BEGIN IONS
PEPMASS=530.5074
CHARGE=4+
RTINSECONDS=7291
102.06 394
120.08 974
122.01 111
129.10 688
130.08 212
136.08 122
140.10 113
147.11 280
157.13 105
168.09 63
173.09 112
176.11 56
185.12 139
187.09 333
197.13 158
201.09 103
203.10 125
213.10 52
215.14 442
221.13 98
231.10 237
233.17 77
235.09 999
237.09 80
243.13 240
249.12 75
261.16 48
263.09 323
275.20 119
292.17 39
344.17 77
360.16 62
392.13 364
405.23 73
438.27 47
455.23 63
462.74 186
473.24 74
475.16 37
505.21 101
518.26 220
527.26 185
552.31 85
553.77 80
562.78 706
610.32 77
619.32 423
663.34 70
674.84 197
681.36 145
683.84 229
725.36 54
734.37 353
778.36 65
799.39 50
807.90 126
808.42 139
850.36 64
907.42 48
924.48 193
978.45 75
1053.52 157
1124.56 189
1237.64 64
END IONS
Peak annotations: 147.11 y1, 275.20 y2, 438.27 y3, 552.31 y4, 681.36 y5, 405.23 y6++, 924.48 y7, 462.74 y7++, 1053.52 y8, 527.26 y8++, 1124.56 y9, 562.78 y9++, 1237.64 y10, 619.32 y10++, 683.84 y11++, 734.37 y12++, 807.90 y13++, 263.09 b2, 392.13 b3, 505.21 b4, 129.10 y1-H2O, 663.34 y5-H2O, 518.26 y8-H2O++, 553.77 y9-H2O++, 610.32 y10-H2O++, 674.84 y11-H2O++, 725.36 y12-H2O++, 799.39 y13-NH3++, 122.01 a1, 235.09 a2, 215.14 internal-LE-CO, 221.13 internal-FT-CO, 243.13 internal-LE, 249.12 internal-FT, 261.16 internal-LF, 292.17 internal-YK, 102.06 E immonium, 120.08 F immonium, 136.08 Y immonium
Candidate: C[Methylthio]LELFTELAEDKENYKK
Assignment confidence: secure
Other candidates: nothing close
Modifications: methylthio (MMTS) blocking on C1 | Chemical formula: C93H147N21O31S2 | Theoretical neutral mass: 2118.0013 Da | Error: -0.4 ppm | Bonds covered: 15 of 16 | Order taken from the database: C1-L2

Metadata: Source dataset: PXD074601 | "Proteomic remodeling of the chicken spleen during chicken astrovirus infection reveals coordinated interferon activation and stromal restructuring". Source organism: Gallus gallus. The sample: strain: specific-pathogen-free White Leghorn; material: spleen; time: 4 days post-infection. The proteins underwent trypsin digestion. Data were collected on Q Exactive.